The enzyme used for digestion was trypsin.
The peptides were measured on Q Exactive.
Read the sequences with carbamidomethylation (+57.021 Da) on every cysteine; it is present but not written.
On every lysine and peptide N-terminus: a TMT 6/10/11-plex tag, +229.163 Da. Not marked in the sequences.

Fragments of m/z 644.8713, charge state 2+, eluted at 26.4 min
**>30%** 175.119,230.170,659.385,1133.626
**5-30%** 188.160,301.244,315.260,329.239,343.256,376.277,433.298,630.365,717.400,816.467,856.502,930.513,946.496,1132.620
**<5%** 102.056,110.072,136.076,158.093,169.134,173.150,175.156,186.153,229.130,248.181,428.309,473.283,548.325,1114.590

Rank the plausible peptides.
  LTADSVNLAR (high)

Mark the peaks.
158.093 -> y1-NH3, 175.119 -> y1, 229.130 -> y2-NH3, 230.170 -> tag ion, 315.260 -> a1, 343.256 -> b1, 473.283 -> y4, 630.365 -> b4, 659.385 -> y6, 717.400 -> b5, 816.467 -> b6, 930.513 -> b7, 946.496 -> y9

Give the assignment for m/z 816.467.
m/z 816.467, ion b6, the first 6 residues (LTADSV), charge 1+.

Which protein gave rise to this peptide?
Pyruvate carboxylase (pcxa, A0A0R4IFJ4), residues 293 to 302.

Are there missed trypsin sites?
No site was missed.

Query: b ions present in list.
b1, b4, b5, b6 and b7.